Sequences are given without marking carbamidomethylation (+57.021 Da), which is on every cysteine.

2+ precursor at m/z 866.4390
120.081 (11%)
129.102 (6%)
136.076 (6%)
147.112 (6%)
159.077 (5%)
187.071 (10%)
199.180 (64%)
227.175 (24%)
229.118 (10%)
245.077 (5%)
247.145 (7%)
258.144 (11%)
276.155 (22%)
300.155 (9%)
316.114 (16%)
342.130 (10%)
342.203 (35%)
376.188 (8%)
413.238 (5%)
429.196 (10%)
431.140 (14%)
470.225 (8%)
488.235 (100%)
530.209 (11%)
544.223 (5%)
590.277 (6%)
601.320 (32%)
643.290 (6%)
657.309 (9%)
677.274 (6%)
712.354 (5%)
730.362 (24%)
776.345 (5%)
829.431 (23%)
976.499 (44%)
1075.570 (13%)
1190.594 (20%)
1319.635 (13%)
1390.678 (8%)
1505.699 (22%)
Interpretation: LLDAEDVFVELPDEK (very strong)
Modified residues: none; Molecular formula: C78H122N16O28; Precursor mass error: +1.2 ppm; Intensity explained: 93%; Backbone bonds with an ion: 12 of 14; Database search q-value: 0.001; Observed mass: 1730.863 Da; Residues whose order the peaks leave open: P12-D13
Peak annotations:
120.081 (11%) = imm. F
129.102 (6%) = y1-H2O
136.076 (6%) = ?
147.112 (6%) = y1
159.077 (5%) = internal DA-CO
187.071 (10%) = internal DA
199.180 (64%) = a2
227.175 (24%) = b2
229.118 (10%) = internal LD
245.077 (5%) = internal ED
247.145 (7%) = internal VF
258.144 (11%) = y2-H2O
276.155 (22%) = y2
300.155 (9%) = internal LDA
316.114 (16%) = internal DAE
342.130 (10%) = internal PDE
342.203 (35%) = b3
376.188 (8%) = internal FVE
413.238 (5%) = b4
429.196 (10%) = internal LDAE
431.140 (14%) = internal DAED
470.225 (8%) = y4-H2O
488.235 (100%) = y4
530.209 (11%) = ?
544.223 (5%) = ?
590.277 (6%) = ?
601.320 (32%) = y5
643.290 (6%) = ?
657.309 (9%) = b6
677.274 (6%) = ?
712.354 (5%) = y6-H2O
730.362 (24%) = y6
776.345 (5%) = ?
829.431 (23%) = y7
976.499 (44%) = y8
1075.570 (13%) = y9
1190.594 (20%) = y10
1319.635 (13%) = y11
1390.678 (8%) = y12
1505.699 (22%) = y13

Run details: Cleaved with trypsin. Analysis was carried out on Q Exactive HF.